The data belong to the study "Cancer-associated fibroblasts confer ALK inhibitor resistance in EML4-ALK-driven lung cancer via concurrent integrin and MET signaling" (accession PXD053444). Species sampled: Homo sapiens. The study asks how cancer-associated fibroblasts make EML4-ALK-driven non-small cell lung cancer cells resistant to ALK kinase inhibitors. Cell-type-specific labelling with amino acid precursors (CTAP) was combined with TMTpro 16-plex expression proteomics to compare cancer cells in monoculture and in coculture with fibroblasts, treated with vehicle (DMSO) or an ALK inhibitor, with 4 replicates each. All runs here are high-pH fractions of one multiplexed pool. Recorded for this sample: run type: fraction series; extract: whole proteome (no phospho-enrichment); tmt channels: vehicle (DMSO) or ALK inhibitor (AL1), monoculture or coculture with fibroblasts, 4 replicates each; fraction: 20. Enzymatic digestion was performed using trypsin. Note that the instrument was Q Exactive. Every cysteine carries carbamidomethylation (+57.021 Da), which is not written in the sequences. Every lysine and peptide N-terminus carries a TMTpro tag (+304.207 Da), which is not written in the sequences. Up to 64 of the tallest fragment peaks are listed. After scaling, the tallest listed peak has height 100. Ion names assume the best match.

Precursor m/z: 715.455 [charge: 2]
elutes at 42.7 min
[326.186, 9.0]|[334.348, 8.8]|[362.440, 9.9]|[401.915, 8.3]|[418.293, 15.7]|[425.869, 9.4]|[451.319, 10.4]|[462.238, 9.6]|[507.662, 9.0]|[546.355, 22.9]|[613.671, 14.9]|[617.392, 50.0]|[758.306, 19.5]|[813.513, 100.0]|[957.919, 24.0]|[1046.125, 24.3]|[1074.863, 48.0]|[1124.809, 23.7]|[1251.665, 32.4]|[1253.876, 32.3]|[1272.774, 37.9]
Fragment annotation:
| m/z | ion |
|---|---|
| 418.29 | b1 |
| 451.32 | y1 |
| 546.36 | b3 |
| 617.39 | b4 |
| 813.51 | y5 |
Candidate: LGAAPPPAK, 95%
PTMs: only the fixed ones; Formula: C54[13C]14H114N12[15N]4O16; Explained intensity: 38%; Bond coverage: 4 of 8; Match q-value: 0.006; Source protein: Vacuolar protein sorting-associated protein 18 homolog (VPS18, Q9P253); Species: Homo sapiens; Observed mass: 1428.895 Da